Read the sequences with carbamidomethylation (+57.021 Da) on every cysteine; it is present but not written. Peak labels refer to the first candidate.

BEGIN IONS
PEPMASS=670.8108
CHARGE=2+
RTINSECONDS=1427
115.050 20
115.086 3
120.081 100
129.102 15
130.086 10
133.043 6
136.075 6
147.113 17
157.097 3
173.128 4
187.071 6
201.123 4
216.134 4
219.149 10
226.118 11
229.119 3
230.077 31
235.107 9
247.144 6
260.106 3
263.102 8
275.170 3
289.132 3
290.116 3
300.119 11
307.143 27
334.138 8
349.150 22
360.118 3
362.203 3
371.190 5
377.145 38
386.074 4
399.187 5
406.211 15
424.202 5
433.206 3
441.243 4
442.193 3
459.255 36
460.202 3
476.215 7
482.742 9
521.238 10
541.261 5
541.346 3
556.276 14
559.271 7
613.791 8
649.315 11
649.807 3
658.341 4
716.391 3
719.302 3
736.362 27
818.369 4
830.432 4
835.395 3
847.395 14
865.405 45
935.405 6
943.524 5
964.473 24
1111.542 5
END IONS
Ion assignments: 115.05 -> b1, 120.08 -> F immonium, 129.10 -> y1-H2O, 130.09 -> y1-NH3, 133.04 -> C(cam) immonium, 147.11 -> y1, 201.12 -> internal VE-CO, 216.13 -> internal SK, 219.15 -> internal FV-CO, 229.12 -> internal VE, 230.08 -> b2, 235.11 -> internal DF-CO, 247.14 -> internal FV, 260.11 -> internal VC, 263.10 -> internal DF, 289.13 -> y2-H2O, 290.12 -> y2-NH3, 307.14 -> y2, 349.15 -> a3, 377.15 -> b3, 406.21 -> y3, 424.20 -> y7-H2O²⁺, 433.21 -> y7²⁺, 460.20 -> internal ESKD, 476.22 -> b4, 482.74 -> y8²⁺, 521.24 -> y4, 556.28 -> y9²⁺, 613.79 -> y10²⁺, 736.36 -> y6, 847.40 -> y7-H2O, 865.41 -> y7, 935.41 -> b8, 964.47 -> y8, 1111.54 -> y9
Hits:
1. (carb)-ADFVESKDVCK	0.99
Chemical formula: C56H89N15O21S
Theoretical neutral mass: 1339.6078 Da
Intensity explained: 76%
Bond coverage: 9 of 10
Taxon: Homo sapiens
Order taken from the database: S6-K7

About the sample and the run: The sample derives from Homo sapiens. Experimental condition: material: urine; clinical group: healthy; extract: protein fraction (ultrafiltration retentate, digested); fraction: fraction 3-5; method: LC-MS/MS, Q Exactive. The fragments were produced by HCD.